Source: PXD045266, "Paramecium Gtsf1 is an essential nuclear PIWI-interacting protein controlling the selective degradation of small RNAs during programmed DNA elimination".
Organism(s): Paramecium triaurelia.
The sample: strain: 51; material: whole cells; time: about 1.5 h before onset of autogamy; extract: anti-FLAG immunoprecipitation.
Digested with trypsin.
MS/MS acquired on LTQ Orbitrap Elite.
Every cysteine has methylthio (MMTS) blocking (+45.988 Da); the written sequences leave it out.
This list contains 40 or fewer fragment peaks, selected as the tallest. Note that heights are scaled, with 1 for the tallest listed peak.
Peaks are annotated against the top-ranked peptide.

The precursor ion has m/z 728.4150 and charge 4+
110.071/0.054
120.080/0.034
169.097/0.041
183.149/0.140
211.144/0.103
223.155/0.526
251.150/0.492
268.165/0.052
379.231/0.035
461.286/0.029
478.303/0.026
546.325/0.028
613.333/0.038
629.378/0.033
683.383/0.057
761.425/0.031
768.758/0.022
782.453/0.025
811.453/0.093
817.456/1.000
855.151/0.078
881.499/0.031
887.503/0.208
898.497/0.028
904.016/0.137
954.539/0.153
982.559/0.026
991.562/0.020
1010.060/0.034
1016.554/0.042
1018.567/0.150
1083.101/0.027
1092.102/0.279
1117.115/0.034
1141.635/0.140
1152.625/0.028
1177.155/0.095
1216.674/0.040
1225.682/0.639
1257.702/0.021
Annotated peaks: immonium H = 110.071, immonium F = 120.080, internal PA = 169.097, internal IP-CO = 183.149, internal IP = 211.144, a2 = 223.155, b2 = 251.150, internal PAV = 268.165, internal PLPA = 379.231, b4 = 461.286, internal PLPAV = 478.303, y5 = 546.325, b6 = 629.378, y6 = 683.383, y20^3 = 761.425, y7 = 782.453, y22^3 = 817.456, y23^3 = 855.151, y24^3 = 887.503, y16^2 = 904.016, y17^2 = 954.539, b18-H2O^2 = 982.559, b18^2 = 991.562, y18-NH3^2 = 1010.060, y9 = 1016.554, y18^2 = 1018.567, y19-H2O^2 = 1083.101, y19^2 = 1092.102, y20^2 = 1141.635, y21^2 = 1177.155, y22-H2O^2 = 1216.674, y22^2 = 1225.682
Peptide: HIPLPAVFQTPIRPDIVSFVHTNIAK (0.99)
Theoretical neutral mass: 2909.6280 Da | Mass error: +1.0 ppm | Share of listed intensity explained: 94% | Observed mass: 2909.631 Da | Residues whose order the peaks leave open: H1-I2, P11-V17, T22-K26